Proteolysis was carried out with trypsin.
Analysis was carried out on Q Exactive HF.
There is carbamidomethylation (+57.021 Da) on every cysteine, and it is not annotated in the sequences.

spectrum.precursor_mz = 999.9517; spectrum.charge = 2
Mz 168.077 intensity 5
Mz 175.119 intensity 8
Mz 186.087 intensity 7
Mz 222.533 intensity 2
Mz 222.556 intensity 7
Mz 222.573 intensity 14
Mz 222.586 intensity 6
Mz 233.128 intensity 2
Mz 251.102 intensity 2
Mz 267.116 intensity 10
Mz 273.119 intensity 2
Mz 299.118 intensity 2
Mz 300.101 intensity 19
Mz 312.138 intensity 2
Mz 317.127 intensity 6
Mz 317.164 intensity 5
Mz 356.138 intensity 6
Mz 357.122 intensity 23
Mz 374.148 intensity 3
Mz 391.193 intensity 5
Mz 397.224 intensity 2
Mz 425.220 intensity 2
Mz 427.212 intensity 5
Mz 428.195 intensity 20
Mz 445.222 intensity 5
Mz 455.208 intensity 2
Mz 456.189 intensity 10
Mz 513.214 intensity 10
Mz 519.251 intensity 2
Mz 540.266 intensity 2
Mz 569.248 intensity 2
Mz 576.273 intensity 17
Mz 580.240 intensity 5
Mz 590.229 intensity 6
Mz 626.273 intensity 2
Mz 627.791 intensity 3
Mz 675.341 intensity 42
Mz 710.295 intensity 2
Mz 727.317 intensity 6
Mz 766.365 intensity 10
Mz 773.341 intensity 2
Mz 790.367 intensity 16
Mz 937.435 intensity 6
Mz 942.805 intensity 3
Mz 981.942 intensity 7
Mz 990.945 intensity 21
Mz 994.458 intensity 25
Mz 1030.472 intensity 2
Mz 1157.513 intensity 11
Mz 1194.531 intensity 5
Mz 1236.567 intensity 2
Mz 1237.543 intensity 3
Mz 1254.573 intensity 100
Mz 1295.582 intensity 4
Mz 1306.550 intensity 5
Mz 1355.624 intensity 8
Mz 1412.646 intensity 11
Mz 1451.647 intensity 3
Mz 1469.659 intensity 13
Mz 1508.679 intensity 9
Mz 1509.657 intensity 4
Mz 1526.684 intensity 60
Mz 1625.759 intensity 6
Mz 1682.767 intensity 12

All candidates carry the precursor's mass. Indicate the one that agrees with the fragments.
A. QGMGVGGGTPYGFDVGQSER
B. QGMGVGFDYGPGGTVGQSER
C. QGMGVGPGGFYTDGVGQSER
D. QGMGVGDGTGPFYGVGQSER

(A)

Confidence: confident
Identified fragments: 1254.573 (y11), 1526.684 (y15), 675.341 (y6), 994.458 (y9), 357.122 (b4-NH3), 990.945 (prec-H2O(2+)), 300.101 (b3-NH3), 576.273 (y5), 790.367 (y7), 1469.659 (y14), 1682.767 (y17), 1412.646 (y13), 1157.513 (y10), 456.189 (b5-NH3), 513.214 (b6-NH3), 1508.679 (y15-H2O), 175.119 (y1), 1355.624 (y12), 186.087 (b2), 1625.759 (y16), 317.127 (b3), 937.435 (y8), 727.317 (b9-H2O), 356.138 (b4-H2O), 1306.550 (b14-H2O), 391.193 (y3), 168.077 (b2-H2O), 580.240 (internal PYGFD), 1509.657 (y15-NH3), 1451.647 (y14-H2O), 374.148 (b4), 627.791 (y11(2+)), 1237.543 (y11-NH3), 299.118 (b3-H2O), 273.119 (internal GQS), 455.208 (b5-H2O), 519.251 (y4), 569.248 (b7-H2O), 1236.567 (y11-H2O), 626.273 (b8-H2O), 773.341 (y7-NH3)